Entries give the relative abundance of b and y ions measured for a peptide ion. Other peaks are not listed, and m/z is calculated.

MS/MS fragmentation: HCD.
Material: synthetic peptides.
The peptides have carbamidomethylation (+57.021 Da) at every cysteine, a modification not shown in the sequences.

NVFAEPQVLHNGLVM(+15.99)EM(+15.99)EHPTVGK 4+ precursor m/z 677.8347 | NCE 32
147.113 220 y1
204.134 272 y2
214.119 887 b2
303.203 114 y3
361.187 308 b3
432.224 75 b4
457.724 53 y8 2+
501.303 635 y5
522.245 77 y9 2+
561.267 41 b5
595.763 141 y10 2+
638.362 148 y6
641.654 55 y17 3+
645.297 88 y11 2+
684.340 54 y18 3+
716.691 999 y19 3+
767.405 102 y7
783.384 81 y21 3+
832.407 121 y22 3+
855.901 174 y15 2+
912.443 208 y16 2+
914.440 68 y8
961.977 165 y17 2+
1026.006 38 y18 2+
1074.532 585 y19 2+
1139.054 67 y20 2+
1174.572 76 y21 2+
1190.518 84 y10
1289.586 60 y11

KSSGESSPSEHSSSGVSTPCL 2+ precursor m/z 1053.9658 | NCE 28
216.134 10 b2
292.133 93 y2
303.166 7 b3
360.188 5 b4
389.185 999 y3
489.230 30 b5
490.233 96 y4
557.244 4 b11 2+
576.262 22 b6
577.265 28 y5
600.760 4 b12 2+
644.276 5 b13 2+
663.294 66 b7
676.333 6 y6
687.792 4 b14 2+
716.303 20 b15 2+
733.355 12 y7
760.347 4 b8
765.837 74 b16 2+
766.338 27 y15 2+
809.353 41 b17 2+
809.854 12 y16 2+
820.387 11 y8
847.379 11 b9
859.877 85 b18 2+
907.419 8 y9
908.403 23 b19 2+
946.402 4 y19 2+
976.422 48 b10
988.419 78 b20 2+
989.918 7 y20 2+
994.451 15 y10
1113.481 53 b11
1131.510 33 y11
1200.513 20 b12
1260.552 4 y12
1287.545 10 b13
1374.577 9 b14
1431.598 5 b15
1444.637 14 y14
1530.667 13 b16
1531.669 6 y15
1718.746 3 b18

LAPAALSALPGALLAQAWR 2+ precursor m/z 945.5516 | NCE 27
175.119 97 y1
185.128 23 b2
282.181 44 b3
353.218 128 b4
361.198 28 y2
424.255 94 b5
493.283 58 y9 2+
537.340 119 b6
624.372 172 b7
631.331 49 y5
677.385 100 y13 2+
695.409 196 b8
744.415 39 y6
808.493 178 b9
853.491 240 y17 2+
1082.611 999 y10
1195.695 213 y11
1266.732 108 y12
1353.764 209 y13
1466.848 63 y14

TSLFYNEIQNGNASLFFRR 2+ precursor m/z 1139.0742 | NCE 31
175.119 999 y1
302.171 390 b3
449.239 294 b4
534.291 89 y9 2+
612.303 65 b5
711.884 701 y12 2+
776.405 82 y13 2+
833.426 269 y14 2+
855.388 324 b7
914.958 248 y15 2+
968.472 80 b8
988.492 100 y16 2+
1045.034 89 y17 2+
1067.574 347 y9
1181.617 83 y10

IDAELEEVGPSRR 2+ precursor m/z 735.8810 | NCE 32
175.119 107 y1
229.118 78 b2
300.155 54 b3
331.220 5 y2
336.201 52 y6 2+
400.722 83 y7 2+
429.198 93 b4
465.244 20 y8 2+
515.305 23 y4
521.786 164 y9 2+
542.282 16 b5
572.326 47 y5
586.307 28 y10 2+
621.826 999 y11 2+
671.395 44 y6
679.339 54 y12 2+
899.436 5 b8
929.480 26 y8
1042.564 16 y9
1171.607 4 y10
1242.644 2 y11
1296.643 27 b12

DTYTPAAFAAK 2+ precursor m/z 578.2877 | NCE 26
147.113 28 y1
217.082 160 b2
218.150 17 y2
289.187 25 y3
338.195 185 y7 2+
380.145 101 b3
388.719 31 y8 2+
436.255 31 y4
470.250 14 y9 2+
481.193 178 b4
507.293 26 y5
520.774 3 y10 2+
578.330 176 y6
675.382 999 y7
776.430 328 y8
939.493 207 y9

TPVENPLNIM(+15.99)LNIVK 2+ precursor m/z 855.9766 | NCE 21
147.113 153 y1
199.108 73 b2
246.181 180 y2
298.176 246 b3
359.265 61 y3
427.219 461 b4
473.308 143 y4
541.262 968 b5
585.849 99 y10 2+
586.392 106 y5
638.314 52 b6
642.871 112 y11 2+
707.392 48 y12 2+
751.398 144 b7
756.926 173 y13 2+
805.453 249 y14 2+
846.512 102 y7
865.441 86 b8
960.555 179 y8
978.525 144 b9
1073.639 40 y9
1125.561 54 b10
1170.692 999 y10
1238.645 61 b11
1284.734 379 y11
1352.688 41 b12
1413.777 244 y12
1465.772 75 b13
1512.845 42 y13
1564.840 67 b14

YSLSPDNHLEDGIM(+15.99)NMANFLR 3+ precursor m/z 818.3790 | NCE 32
175.119 687 y1
251.103 632 b2
288.203 127 y2
364.187 68 b3
435.271 146 y3
451.219 129 b4
549.314 264 y4
620.352 999 y5
751.392 353 y6
770.368 66 y13 2+
838.898 113 y14 2+
865.435 756 y7
895.919 86 y15 2+
953.433 62 y16 2+
1001.959 368 y17 2+
1012.470 333 y8
1045.475 249 y18 2+
1102.017 78 y19 2+
1145.533 76 y20 2+
1182.576 199 y10
1297.603 130 y11
1328.575 124 b12
1426.645 271 y12
1441.659 65 b13
1539.729 172 y13

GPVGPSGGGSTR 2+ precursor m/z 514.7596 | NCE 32
155.081 532 b2
175.119 71 y1
254.150 104 b3
276.167 9 y2
311.171 137 b4
359.678 182 y8 2+
388.188 120 y9 2+
420.220 24 y4
477.242 92 y5
486.249 284 y11 2+
495.256 21 b6
534.263 242 y6
621.295 153 y7
718.348 566 y8
775.369 999 y9
874.438 259 y10

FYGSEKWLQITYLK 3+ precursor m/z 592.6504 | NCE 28
147.113 48 y1
260.197 37 y2
311.139 112 b2
319.200 5 y5 2+
368.160 18 b3
423.260 32 y3
439.771 4 y7 2+
524.308 72 y4
570.280 18 b9 2+
596.858 47 y9 2+
637.392 64 y5
661.379 31 y10 2+
704.895 38 y11 2+
712.330 19 b6
733.406 999 y12 2+
765.451 78 y6
814.938 281 y13 2+
878.535 69 y7
898.409 19 b7
1011.493 11 b8
1064.614 100 y8
1139.552 10 b9
1192.709 12 y9

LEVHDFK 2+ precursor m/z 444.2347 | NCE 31
147.113 999 y1
240.134 185 b4 2+
243.134 688 b2
294.181 592 y2
323.171 147 y5 2+
409.208 342 y3
546.267 620 y4
594.288 374 b5
645.336 803 y5
741.357 137 b6
774.378 551 y6

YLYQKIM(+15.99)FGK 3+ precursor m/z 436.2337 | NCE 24
147.113 11 y1
204.134 14 y2
277.155 147 b2
306.165 4 y5 2+
351.203 20 y3
370.212 20 y6 2+
434.241 70 y7 2+
440.218 6 b3
478.749 1 b7 2+
515.773 999 y8 2+
568.277 2 b4
572.315 277 y9 2+
611.322 46 y5
696.372 2 b5
739.417 95 y6
867.476 18 y7
1030.539 2 y8